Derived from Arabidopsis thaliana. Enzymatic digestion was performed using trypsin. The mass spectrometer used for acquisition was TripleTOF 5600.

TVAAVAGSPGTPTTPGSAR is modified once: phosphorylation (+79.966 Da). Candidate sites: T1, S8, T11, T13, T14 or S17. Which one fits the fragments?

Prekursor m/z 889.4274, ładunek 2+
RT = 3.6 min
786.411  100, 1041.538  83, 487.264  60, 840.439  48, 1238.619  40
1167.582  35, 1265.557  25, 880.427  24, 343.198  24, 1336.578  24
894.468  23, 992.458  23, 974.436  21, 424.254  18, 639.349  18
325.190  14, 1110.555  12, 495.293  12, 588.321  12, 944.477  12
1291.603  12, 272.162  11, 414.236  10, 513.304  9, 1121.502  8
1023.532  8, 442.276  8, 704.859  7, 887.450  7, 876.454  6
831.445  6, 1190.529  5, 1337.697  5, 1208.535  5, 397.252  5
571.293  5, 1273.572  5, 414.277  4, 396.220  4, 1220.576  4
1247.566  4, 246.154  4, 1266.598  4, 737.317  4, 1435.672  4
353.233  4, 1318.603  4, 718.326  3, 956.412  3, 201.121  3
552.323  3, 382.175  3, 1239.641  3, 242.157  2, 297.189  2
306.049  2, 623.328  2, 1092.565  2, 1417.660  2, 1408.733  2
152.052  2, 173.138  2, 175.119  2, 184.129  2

The modified site is S8, giving TVAAVAGS[Phospho]PGTPTTPGSAR. There is a fit between y9 at 887.450, y10 at 944.477 and y11 at 1041.538 and S8, and none between y9 at 887.450, y10 at 944.477 and y11 at 1041.538 and T11. The site that agrees with y8 at 786.411, b11 at 992.458 and y11 at 1041.538 is S8 and not T13. The observation of y8 at 786.411, b11 at 992.458 and y11 at 1041.538 is consistent with S8 and inconsistent with T14.

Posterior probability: 99%
Peak annotations: [(175.119, "y1"), (201.121, "b2"), (246.154, "y2"), (272.162, "b3"), (325.190, "b4-H2O"), (343.198, "b4"), (424.254, "b5-H2O"), (487.264, "y5"), (495.293, "b6-H2O"), (513.304, "b6"), (552.323, "b7-H2O"), (571.293, "y6-NH3"), (588.321, "y6"), (639.349, "b8-H3PO4"), (704.859, "y16-H3PO4(2+)"), (718.326, "y15(2+)"), (737.317, "b8"), (786.411, "y8"), (840.439, "p-H3PO4(2+)"), (880.427, "p-H2O(2+)"), (887.450, "y9"), (894.468, "b11-H3PO4"), (944.477, "y10"), (974.436, "b11-H2O"), (992.458, "b11"), (1023.532, "y11-H2O"), (1041.538, "y11"), (1092.565, "b13-H3PO4"), (1110.555, "y12-H3PO4"), (1167.582, "y13-H3PO4"), (1190.529, "b13"), (1208.535, "y12"), (1238.619, "y14-H3PO4"), (1247.566, "y13-H2O"), (1265.557, "y13"), (1273.572, "b14-H2O"), (1291.603, "b14"), (1318.603, "y14-H2O"), (1336.578, "y14"), (1337.697, "y15-H3PO4"), (1408.733, "y16-H3PO4"), (1417.660, "y15-H2O"), (1435.672, "y15")]